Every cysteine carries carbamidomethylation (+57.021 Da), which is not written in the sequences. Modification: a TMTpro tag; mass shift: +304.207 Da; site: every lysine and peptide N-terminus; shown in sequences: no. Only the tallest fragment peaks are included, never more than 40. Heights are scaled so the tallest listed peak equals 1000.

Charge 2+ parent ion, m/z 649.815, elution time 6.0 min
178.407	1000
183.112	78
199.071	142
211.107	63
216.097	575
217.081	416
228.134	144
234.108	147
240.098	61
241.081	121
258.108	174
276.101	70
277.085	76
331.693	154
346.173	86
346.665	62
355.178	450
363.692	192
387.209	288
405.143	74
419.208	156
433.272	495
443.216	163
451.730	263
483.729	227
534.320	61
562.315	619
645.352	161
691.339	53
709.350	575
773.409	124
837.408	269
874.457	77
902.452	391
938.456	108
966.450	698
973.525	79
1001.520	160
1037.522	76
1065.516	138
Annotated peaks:
234.11  y2+
433.27  b1+
562.32  b2+
709.35  b3+
837.41  b4+
966.45  b5+
1065.52  b6+
216.10  y2-H2O+
217.08  y2-NH3+
645.35  b3-CH4SO+
691.34  b3-H2O+
773.41  b4-CH4SO+
902.45  b5-CH4SO+
1001.52  b6-CH4SO+
534.32  a2+
938.46  a5+
1037.52  a6+
228.13  internal VQ
240.10  internal QE-H2O
258.11  internal QE
276.10  internal M[+15.9949]Q
277.09  internal EM[+15.9949]
405.14  internal EM[+15.9949]Q
Ranked matches:
* QEM[+15.9949]QEVQS	99%
PTMs: oxidation on M3; Molecular formula: C46[13C]7H88N12[15N]2O21S; Share of listed intensity explained: 61%; Bonds covered: 6 of 7; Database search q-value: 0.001; Observed mass: 1297.615 Da

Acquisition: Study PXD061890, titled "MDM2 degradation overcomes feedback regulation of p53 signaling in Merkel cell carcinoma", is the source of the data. Origin (species): Homo sapiens. enzyme=trypsin. Data were collected with HCD fragmentation on Orbitrap Fusion Lumos.